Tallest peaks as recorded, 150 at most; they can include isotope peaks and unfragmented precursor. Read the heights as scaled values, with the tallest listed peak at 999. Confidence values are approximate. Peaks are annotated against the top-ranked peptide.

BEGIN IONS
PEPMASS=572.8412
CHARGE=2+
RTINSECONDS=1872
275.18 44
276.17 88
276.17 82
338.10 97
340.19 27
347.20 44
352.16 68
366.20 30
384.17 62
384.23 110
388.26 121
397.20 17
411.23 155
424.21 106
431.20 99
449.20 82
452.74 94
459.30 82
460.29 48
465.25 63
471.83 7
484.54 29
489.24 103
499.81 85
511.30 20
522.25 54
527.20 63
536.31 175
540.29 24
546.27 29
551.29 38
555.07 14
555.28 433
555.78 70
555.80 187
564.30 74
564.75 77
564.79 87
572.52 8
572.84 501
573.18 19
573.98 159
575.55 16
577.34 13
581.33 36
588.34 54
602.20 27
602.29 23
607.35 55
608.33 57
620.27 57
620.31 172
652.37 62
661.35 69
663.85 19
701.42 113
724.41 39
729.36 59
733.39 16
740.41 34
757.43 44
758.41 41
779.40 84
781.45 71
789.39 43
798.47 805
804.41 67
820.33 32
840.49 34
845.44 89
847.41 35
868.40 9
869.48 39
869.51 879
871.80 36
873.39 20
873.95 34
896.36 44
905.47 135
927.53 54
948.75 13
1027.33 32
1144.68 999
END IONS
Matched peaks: 1144.68 -> parent; 869.51 -> y9; 798.47 -> y8; 572.84 -> parent(2+); 388.26 -> y4; 701.42 -> y7; 276.17 -> b2; 459.30 -> y5; 781.45 -> y8-NH3; 588.34 -> y6; 927.53 -> b9; 347.20 -> b3; 757.43 -> b7; 581.33 -> int(PLEAVA); 740.41 -> b7-NH3; 340.19 -> int(PLE)
Candidate sequences: {"FKAPLEAVAAK": 0.99}
Matched intensity: 47% | Cleavages seen: 7 of 10 | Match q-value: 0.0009

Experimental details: Digestion was done with trypsin. Instrument = Q Exactive.